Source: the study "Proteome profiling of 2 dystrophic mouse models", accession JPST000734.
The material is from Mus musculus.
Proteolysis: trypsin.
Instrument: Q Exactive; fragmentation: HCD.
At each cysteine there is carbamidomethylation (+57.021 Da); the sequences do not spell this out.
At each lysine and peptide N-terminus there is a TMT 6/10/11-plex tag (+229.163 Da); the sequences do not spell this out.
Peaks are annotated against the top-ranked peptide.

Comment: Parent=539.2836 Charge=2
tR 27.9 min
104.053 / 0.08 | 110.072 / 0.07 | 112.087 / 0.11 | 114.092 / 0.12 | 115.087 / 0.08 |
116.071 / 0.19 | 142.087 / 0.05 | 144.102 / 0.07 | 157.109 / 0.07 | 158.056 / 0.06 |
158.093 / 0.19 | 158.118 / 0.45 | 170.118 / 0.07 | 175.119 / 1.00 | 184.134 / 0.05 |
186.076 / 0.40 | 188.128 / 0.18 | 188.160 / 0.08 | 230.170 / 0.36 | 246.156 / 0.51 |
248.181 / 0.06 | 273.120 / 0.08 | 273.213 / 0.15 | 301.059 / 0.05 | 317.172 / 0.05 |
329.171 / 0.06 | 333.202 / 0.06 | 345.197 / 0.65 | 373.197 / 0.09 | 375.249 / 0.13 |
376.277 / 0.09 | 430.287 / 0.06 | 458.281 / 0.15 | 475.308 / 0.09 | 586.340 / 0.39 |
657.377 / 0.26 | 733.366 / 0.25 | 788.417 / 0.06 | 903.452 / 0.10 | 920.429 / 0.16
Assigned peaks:
y1 +R 175.12
y6 733.37
b1 +D 345.20
b2 +L 458.28
b3 +Q 586.34
b4 +A 657.38
b5 +M 788.42
b6 +D 903.45
y1-H2O 157.11
y1-NH3 158.09
y2-NH3 273.12
a2 430.29
imm. M 104.05
imm. R-NH3 112.09
intact tag 230.17
What it could be:
1. DLQAMDR [near certain, 99%]
Calculated monoisotopic mass: 1076.5487 Da | Matched intensity: 53% | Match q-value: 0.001 | Observed mass: 1076.553 Da